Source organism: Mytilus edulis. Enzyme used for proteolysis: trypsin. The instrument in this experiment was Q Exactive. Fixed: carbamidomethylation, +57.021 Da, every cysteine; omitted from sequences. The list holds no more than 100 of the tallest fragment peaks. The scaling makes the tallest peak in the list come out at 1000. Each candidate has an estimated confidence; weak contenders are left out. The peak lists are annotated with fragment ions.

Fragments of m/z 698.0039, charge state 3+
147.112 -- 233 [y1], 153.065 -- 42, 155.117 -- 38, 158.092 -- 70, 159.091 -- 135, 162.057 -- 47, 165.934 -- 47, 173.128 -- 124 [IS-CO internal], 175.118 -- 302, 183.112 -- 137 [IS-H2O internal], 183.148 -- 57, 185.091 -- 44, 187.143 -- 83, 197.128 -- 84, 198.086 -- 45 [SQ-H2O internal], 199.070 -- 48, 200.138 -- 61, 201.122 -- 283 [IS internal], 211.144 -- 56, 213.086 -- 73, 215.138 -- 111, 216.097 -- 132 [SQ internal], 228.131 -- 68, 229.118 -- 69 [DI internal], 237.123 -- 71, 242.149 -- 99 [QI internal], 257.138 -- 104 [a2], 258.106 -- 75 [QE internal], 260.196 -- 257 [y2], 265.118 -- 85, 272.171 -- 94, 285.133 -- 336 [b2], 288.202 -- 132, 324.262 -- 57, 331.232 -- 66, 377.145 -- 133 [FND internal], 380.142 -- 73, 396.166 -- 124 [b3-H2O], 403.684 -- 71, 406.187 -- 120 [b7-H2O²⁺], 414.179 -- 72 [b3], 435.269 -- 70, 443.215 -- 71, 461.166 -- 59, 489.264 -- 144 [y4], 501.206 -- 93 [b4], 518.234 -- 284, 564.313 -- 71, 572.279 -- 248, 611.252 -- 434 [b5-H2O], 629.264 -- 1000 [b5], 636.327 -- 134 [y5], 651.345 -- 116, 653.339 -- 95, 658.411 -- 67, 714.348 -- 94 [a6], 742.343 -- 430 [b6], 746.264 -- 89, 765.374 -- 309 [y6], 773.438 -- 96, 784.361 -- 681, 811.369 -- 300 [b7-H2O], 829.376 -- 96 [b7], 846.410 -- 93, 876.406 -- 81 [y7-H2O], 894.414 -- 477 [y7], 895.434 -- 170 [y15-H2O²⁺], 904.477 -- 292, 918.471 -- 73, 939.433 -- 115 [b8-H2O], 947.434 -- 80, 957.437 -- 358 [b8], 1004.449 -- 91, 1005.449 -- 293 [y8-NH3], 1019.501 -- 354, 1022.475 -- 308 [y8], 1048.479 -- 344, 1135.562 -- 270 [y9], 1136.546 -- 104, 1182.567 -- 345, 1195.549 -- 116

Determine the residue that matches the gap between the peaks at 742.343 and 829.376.
Spacing 87.033 -> serine (S), residue mass 87.032.

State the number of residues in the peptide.
17 residues in total.

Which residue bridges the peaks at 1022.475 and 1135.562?
With a residue mass of 113.084, leucine or isoleucine (L/I) matches the gap of 113.087.

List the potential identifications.
HFESQISQIQEEFNDIK
Reliability: 99%

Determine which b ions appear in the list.
b2, b3, b4, b5, b6, b7 and b8.

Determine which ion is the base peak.
That peak, m/z 629.264, is b5: the first 5 residues (HFESQ), charge 1+.